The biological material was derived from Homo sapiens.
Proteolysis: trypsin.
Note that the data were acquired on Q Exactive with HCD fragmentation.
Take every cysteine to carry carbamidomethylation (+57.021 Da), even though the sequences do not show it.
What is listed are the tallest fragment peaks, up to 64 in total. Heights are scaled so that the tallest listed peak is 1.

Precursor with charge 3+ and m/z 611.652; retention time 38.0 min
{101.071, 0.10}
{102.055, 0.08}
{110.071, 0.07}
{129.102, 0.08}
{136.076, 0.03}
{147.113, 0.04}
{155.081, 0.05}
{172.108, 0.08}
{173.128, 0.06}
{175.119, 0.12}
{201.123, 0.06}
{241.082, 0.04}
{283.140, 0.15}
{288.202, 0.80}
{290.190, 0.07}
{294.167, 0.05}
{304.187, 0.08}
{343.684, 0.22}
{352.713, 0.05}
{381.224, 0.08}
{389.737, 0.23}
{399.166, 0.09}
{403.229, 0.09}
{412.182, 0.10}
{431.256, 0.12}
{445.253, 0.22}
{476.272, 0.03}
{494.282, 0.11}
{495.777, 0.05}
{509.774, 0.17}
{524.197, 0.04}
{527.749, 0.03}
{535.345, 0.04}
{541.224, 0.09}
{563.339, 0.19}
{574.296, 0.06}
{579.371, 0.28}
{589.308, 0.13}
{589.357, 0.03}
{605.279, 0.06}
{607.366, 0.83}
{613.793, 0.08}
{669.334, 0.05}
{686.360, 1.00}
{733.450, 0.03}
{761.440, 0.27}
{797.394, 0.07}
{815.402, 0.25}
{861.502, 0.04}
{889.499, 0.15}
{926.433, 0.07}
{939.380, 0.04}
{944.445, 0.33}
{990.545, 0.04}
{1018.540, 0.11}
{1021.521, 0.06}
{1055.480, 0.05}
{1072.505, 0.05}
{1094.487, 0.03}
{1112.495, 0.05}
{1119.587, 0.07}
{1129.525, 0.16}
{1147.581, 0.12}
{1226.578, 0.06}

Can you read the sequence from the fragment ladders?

Neutral precursor mass: 1831.934 Da, from m/z 611.652 at charge 3+.

y series, reading in from the C-terminus, initial value water plus a proton (19.018):
y1 175.119: +156.101 = R
y2 288.202: +113.083 = L/I
y3 403.229: +115.027 = D
y4 589.308: +186.079 = W
y5 686.360: +97.052 = P
y6 815.402: +129.042 = E
y7 944.445: +129.043 = E
y8 1072.505: +128.060 = Q
y9 1129.525: +57.020 = G
y10 1226.578: +97.053 = P
Delta mass, final y ion to intact peptide (MH+): 606.36 = a stretch of undetermined residues

Starting from a proton (1.007), the b series reads from the N-terminus:
b2 294.167: +293.160 = a gap consistent with H + R
b4 494.282: +200.115 = a gap consistent with L/I + S, or T + V
b5 607.366: +113.084 = L/I
b7 761.440: +154.074 = a gap consistent with G + P
b8 889.499: +128.059 = Q
b9 1018.540: +129.041 = E
b10 1147.581: +129.041 = E

Partial sequence: [293.160 Da][200.115 Da]LPGQEEPWDLR. Each L may be isoleucine.

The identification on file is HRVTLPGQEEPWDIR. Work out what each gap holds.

Gap 293.160 -> HR (293.160)
Gap 200.115 -> VT (200.116)
Total: 1831.933 Da calculated, 1831.934 Da from the precursor.

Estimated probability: 99%
Ions assigned: immonium Q 101.071, immonium E 102.055, immonium H 110.071, int. PG 155.081, int. VT-CO 173.128, y1+ 175.119, int. VT 201.123, int. PGQ 283.140, y2+ 288.202, b2+ 294.167, b5++ 304.187, y5++ 343.684, b6++ 352.713, b7++ 381.224, int. PWD 399.166, y3+ 403.229, int. PGQE 412.182, b8++ 445.253, b4-H2O+ 476.272, b4+ 494.282, b9++ 509.774, y8-H2O++ 527.749, int. PGQEE 541.224, b10++ 574.296, a5+ 579.371, y4+ 589.308, b5-H2O+ 589.357, y10-NH3++ 605.279, b5+ 607.366, y10++ 613.793, y5-NH3+ 669.334, y5+ 686.360, a7+ 733.450, b7+ 761.440, y6-H2O+ 797.394, y6+ 815.402, a8+ 861.502, b8+ 889.499, y7-H2O+ 926.433, y7+ 944.445, a9+ 990.545, b9+ 1018.540, y8-NH3+ 1055.480, y8+ 1072.505, y9-NH3+ 1112.495, a10+ 1119.587, y9+ 1129.525, b10+ 1147.581, y10+ 1226.578